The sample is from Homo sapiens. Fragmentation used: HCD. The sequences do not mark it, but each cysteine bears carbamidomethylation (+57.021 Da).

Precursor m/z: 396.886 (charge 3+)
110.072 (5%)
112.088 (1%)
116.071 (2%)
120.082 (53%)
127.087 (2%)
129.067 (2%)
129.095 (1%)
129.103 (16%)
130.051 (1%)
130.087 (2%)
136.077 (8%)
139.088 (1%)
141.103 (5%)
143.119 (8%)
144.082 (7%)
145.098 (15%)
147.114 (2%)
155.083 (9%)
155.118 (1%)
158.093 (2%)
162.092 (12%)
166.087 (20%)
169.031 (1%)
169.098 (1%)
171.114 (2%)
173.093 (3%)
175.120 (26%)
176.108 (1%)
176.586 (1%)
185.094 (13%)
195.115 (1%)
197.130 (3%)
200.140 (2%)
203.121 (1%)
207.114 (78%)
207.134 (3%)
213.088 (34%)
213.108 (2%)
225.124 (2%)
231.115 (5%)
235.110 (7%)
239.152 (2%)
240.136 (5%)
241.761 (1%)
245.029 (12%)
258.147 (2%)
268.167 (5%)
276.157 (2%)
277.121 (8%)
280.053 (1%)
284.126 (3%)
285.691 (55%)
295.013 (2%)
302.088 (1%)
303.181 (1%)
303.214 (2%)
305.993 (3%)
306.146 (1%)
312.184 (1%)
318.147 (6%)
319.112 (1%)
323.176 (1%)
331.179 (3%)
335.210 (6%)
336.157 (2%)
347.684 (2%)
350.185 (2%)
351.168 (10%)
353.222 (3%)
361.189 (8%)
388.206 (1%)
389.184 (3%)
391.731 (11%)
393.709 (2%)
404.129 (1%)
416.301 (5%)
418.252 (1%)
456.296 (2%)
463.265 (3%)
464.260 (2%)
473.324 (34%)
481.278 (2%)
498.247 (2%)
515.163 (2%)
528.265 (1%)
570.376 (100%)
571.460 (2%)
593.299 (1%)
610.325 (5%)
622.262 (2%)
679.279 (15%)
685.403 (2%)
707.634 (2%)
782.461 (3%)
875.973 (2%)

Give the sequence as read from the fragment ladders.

Precursor m/z 396.886 at 3+ works out to 1187.636 Da neutral mass.

y ladder from the C-terminus, baseline water + proton = 19.018:
y1 175.120: +156.102 = R
y2 303.214: +128.094 = K
y3 416.301: +113.087 = L/I
y4 473.324: +57.023 = G
y5 570.376: +97.052 = P
y6 685.403: +115.027 = D
y7 782.461: +97.058 = P
Step from the final y ion to the whole peptide (MH+): 406.18 = an unresolved gap

b series, N-terminal residue first, counted from a proton (1.007):
b2 235.110: +234.103 = a gap (could be A + Y, or F + S, or H + P, in either order)
b3 336.157: +101.047 = T

From b 336.157, y 782.461 and the neutral mass: 71.03 = A

Reading, N- to C-terminus: [234.103 Da]TAPDPGLKR (unresolved stretches are given as masses). I and L are not distinguished.

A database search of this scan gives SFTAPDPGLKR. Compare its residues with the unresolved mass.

The gap of 234.103 is SF, calculated 234.100.
Calculated mass 1187.630 Da; observed 1187.636 Da.

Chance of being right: 99%
Peaks accounted for: 112.088 -> immonium R-NH3 | 120.082 -> immonium F | 127.087 -> internal-PG-CO | 141.103 -> internal-AP-CO | 143.119 -> internal-GL-CO | 145.098 -> internal-TA-CO | 155.083 -> internal-PG | 158.093 -> y1-NH3 | 169.098 -> internal-AP | 171.114 -> internal-GL | 173.093 -> internal-TA | 175.120 -> y1 | 185.094 -> internal-PD-CO | 200.140 -> y3-NH3++ | 207.114 -> a2 | 213.088 -> internal-PD | 235.110 -> b2 | 268.167 -> internal-PGL | 284.126 -> internal-APD | 285.691 -> y5++ | 303.214 -> y2 | 318.147 -> b3-H2O | 336.157 -> b3 | 389.184 -> b4-H2O | 391.731 -> y7++ | 416.301 -> y3 | 456.296 -> y4-NH3 | 473.324 -> y4 | 570.376 -> y5 | 685.403 -> y6 | 782.461 -> y7